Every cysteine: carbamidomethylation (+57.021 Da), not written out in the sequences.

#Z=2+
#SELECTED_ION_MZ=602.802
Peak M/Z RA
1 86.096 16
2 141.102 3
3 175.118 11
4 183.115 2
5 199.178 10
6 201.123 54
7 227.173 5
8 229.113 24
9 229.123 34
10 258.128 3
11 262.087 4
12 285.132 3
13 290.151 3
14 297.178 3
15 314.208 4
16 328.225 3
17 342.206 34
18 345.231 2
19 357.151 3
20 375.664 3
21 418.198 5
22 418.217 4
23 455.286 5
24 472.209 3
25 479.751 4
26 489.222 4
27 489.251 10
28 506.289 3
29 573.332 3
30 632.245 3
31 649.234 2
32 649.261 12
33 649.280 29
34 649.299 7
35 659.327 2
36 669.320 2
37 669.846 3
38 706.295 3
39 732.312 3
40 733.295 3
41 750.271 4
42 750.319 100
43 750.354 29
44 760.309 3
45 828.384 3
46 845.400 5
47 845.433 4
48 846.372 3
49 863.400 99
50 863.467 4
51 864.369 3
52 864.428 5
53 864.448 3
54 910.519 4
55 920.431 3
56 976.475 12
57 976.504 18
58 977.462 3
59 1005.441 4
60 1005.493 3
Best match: DLLLTCAQDR
Probability correct: 99%
PTMs: only the fixed ones; Elemental formula: C49H85N15O18S; Theoretical neutral mass: 1203.5918 Da; Explained intensity: 64%; Backbone bonds with an ion: 8 of 9; Source protein: Echinoderm microtubule-associated protein-like 4 (EML4, Q9HC35); Taxon: Homo sapiens
Identified fragments:
* 175.118 = y1
* 290.151 = y2
* 418.198 = y3
* 489.251 = y4
* 649.280 = y5
* 750.319 = y6
* 375.664 = y6^2
* 863.400 = y7
* 976.475 = y8
* 342.206 = b3
* 455.286 = b4
* 472.209 = y4-NH3
* 632.245 = y5-NH3
* 732.312 = y6-H2O
* 733.295 = y6-NH3
* 845.400 = y7-H2O
* 846.372 = y7-NH3
* 479.751 = y8-H2O^2
* 201.123 = a2
* 314.208 = a3
* 262.087 = internal TC
* 328.225 = internal LLT
* 86.096 = imm(L/I)

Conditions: Source species: Homo sapiens. Tryptic peptides from 4 µg cell lysate, injected onto 2 m monolithic silica C18 capillary column (100 µm i.d.), 8 h gradient at 500 nL/min, TripleTOF 5600. Sample conditions: material: induced pluripotent stem cells; strain: 32R1-P32. Digestion protease: trypsin. The data come from TripleTOF 5600.